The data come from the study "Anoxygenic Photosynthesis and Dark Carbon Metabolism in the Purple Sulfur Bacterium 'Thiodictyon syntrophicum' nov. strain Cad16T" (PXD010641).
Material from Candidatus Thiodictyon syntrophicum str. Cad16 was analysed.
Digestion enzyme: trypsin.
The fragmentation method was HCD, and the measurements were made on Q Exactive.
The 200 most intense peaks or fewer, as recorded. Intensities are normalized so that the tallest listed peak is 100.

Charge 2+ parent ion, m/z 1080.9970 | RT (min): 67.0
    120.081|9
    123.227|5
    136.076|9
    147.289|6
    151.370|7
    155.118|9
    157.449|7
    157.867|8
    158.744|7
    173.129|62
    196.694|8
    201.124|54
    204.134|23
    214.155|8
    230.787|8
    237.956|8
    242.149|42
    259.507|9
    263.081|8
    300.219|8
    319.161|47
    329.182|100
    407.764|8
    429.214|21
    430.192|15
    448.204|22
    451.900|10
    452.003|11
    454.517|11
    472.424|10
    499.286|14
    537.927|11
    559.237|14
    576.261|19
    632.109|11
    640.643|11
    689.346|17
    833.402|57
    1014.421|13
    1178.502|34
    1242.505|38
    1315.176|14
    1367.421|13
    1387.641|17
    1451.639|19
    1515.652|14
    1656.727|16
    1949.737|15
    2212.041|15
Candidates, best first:
1. SIQLGFSSVM[+15.9949]M[+15.9949]DGSLQEDGK: 0.99
Chemical formula: C89H145N23O35S2
Intensity explained: 65%
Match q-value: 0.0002
Neutral mass: 2159.979 Da
Stretches of unproven order: S1-I2, L4-G5, F6-V9, M10-D12, G13-S14, G19-K20
Fragment ions: y2 = 204.134 | y3 = 319.161 | y4 = 448.204 | y5 = 576.261 | y6 = 689.346 | y8 = 833.402 | y11 = 1242.505 | b2 = 201.124 | b3 = 329.182 | b5 = 499.286 | y4-18 = 430.192 | y5-17 = 559.237 | y11-64 = 1178.502 | y14-64 = 1451.639 | a2 = 173.129 | internal IQ-28 = 214.155 | internal IQ = 242.149 | imm. F = 120.081